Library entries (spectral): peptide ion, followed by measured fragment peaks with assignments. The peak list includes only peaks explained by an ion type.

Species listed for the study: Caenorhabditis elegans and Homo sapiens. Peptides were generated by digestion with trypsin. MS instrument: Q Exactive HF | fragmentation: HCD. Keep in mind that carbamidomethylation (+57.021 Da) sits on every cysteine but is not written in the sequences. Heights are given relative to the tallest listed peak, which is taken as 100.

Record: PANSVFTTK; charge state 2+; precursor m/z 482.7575
> 70.065 = 100.0 imm(P)
> 72.081 = 11.0 imm(V)
> 74.060 = 21.3 imm(T)
> 84.081 = 27.5 imm(K-17)
> 87.055 = 4.9 imm(N)
> 120.080 = 5.5 imm(F)
> 129.102 = 19.6 y1-18
> 130.086 = 9.6 y1-17
> 141.102 = 33.3 a2
> 147.112 = 15.4 y1
> 169.097 = 16.9 b2
> 230.149 = 3.5 y2-18
> 248.160 = 9.1 y2
> 283.139 = 7.0 b3
> 301.149 = 4.7 internal NSV
> 349.208 = 7.3 y3
> 496.274 = 6.7 y4
> 796.417 = 4.4 y7
> 867.449 = 4.2 y8
Posterior probability: 0.90

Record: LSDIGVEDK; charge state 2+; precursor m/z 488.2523
> 72.081 = 18.2 imm(V)
> 84.044 = 10.2 imm(E-18)
> 84.081 = 12.0 imm(K-17)
> 86.096 = 100.0 imm(L/I)
> 88.039 = 3.7 imm(D)
> 102.055 = 8.2 imm(E)
> 129.102 = 15.2 y1-18
> 130.086 = 7.7 y1-17
> 143.117 = 3.6 internal IG-28
> 147.113 = 14.2 y1
> 171.113 = 2.7 internal IG
> 173.128 = 10.0 a2
> 183.113 = 2.2 b2-18
> 201.123 = 10.8 b2
> 229.118 = 1.8 internal DI
> 262.139 = 5.8 y2
> 286.140 = 2.8 internal DIG
> 298.140 = 3.4 b3-18
> 316.151 = 3.5 b3
> 373.172 = 5.7 y3-18
> 391.182 = 3.2 y3
> 547.271 = 8.9 y5
> 660.348 = 5.7 y6
> 775.385 = 4.3 y7
> 862.414 = 3.4 y8
Posterior probability: 0.99

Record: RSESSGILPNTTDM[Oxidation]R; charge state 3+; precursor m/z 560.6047
> 175.119 = 52.9 y1
> 258.155 = 43.3 y2-64
> 322.153 = 34.6 y2
> 538.227 = 8.6 y4
> 575.277 = 18.7 y5-64
> 604.267 = 74.7 b6
> 639.274 = 14.5 y5
> 689.354 = 73.2 a7
> 717.350 = 100.0 b7
> 753.320 = 16.6 y6
> 786.371 = 64.1 y7-64
> 802.443 = 51.6 a8
> 830.433 = 37.6 b8
> 850.376 = 35.6 y7
Posterior probability: 0.99